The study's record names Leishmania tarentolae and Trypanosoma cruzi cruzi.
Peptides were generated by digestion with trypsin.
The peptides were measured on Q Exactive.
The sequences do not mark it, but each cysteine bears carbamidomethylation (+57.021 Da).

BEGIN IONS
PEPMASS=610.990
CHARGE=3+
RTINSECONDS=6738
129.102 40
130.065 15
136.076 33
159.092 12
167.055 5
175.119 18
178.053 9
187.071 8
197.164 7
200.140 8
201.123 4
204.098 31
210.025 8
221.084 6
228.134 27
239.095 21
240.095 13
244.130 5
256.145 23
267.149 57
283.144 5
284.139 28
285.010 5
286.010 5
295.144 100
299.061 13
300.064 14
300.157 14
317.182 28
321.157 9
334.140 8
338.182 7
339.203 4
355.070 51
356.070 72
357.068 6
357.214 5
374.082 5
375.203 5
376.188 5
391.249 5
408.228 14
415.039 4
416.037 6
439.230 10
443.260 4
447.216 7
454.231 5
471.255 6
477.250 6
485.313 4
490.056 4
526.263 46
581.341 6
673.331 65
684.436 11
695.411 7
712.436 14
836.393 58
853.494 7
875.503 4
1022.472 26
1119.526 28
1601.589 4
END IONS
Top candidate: KLDKNIPWYFSTYR - 0.99
Matched intensity: 34% | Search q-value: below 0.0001 | Protein: Uncharacterized protein (LtaPh_3032700, A0A640KMK1) | Position in protein: 35-48 | Taxon: Leishmania tarentolae | Order not fixed by the main ion series: K1-D3, N5-I6
Labelled peaks:
136.076 → imm Y
159.092 → imm W
175.119 → y1
321.157 → y2-NH3
338.182 → y2
339.203 → b3-H2O
357.214 → b3
439.230 → y3
471.255 → internal LDKN
485.313 → b4
526.263 → y4
581.341 → b5-H2O
673.331 → y5
684.436 → a6
695.411 → b6-NH3
712.436 → b6
836.393 → y6
1022.472 → y7
1119.526 → y8